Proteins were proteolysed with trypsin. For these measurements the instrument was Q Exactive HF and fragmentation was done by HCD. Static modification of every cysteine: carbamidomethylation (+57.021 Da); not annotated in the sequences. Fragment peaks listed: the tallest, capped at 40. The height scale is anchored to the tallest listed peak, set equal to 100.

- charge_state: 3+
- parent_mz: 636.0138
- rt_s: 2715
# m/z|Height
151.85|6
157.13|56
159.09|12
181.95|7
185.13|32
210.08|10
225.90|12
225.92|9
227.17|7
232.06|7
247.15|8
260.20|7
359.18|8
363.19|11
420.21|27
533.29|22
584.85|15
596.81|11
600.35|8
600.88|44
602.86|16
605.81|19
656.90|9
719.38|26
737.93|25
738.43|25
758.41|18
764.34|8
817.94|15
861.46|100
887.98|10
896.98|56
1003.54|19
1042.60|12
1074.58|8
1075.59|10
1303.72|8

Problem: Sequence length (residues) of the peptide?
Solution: It contains 16 residues.

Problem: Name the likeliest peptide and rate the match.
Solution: LASCYLRPLIWIGSEK 99%

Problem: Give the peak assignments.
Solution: a2 = 157.13, imm(W) = 159.09, b2 = 185.13, int(LI) = 227.17, y3 = 363.19, y4 = 420.21, y5 = 533.29, y6 = 719.38, y12²⁺ = 737.93, y12²⁺ iso1 = 738.43, y13²⁺ = 817.94, y14²⁺ = 861.46, y15-H2O²⁺ = 887.98, y15²⁺ = 896.98, y9 = 1042.60, b9 = 1074.58, b9 iso1 = 1075.59